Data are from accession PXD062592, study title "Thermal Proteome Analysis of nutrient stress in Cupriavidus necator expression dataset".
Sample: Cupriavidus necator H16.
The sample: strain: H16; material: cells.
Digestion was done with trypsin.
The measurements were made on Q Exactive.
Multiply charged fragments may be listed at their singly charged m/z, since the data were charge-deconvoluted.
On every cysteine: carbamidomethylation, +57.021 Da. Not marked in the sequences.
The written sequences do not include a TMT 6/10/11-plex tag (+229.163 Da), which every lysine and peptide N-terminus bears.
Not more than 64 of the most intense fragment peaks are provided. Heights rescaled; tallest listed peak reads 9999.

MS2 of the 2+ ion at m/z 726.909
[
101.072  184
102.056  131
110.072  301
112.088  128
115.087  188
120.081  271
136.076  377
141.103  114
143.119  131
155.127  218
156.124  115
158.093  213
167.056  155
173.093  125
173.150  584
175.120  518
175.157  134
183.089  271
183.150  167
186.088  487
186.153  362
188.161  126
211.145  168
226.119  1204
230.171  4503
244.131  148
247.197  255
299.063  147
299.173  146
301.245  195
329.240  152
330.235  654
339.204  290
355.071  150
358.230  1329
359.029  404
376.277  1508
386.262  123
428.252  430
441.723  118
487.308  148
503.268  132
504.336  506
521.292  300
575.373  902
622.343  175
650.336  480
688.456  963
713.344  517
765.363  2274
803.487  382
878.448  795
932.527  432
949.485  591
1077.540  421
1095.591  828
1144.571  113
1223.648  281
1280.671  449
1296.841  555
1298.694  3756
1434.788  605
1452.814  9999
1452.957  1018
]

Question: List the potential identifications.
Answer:
1. QYEDIAQK (secure, 99%)

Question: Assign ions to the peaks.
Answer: 376.277 is y(1), 504.336 is y(2), 575.373 is y(3), 688.456 is y(4), 803.487 is y(5), 932.527 is y(6), 1095.591 is y(7), 358.230 is b(1), 521.292 is b(2), 650.336 is b(3), 765.363 is b(4), 878.448 is b(5), 949.485 is b(6), 1077.540 is b(7), 487.308 is y(2)-NH3, 330.235 is a(1), 622.343 is a(3), 1452.814 is precursor, 101.072 is imm. Q, 102.056 is imm. E, 136.076 is imm. Y, 230.171 is tag ion

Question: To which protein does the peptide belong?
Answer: Keratin, type II cytoskeletal 1 (KRT1, P04264, Homo sapiens), residues 357 to 364.

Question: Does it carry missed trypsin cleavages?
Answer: None.

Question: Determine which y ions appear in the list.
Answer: y1, y2, y3, y4, y5, y6 and y7.

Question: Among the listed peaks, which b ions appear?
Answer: b1, b2, b3, b4, b5, b6 and b7.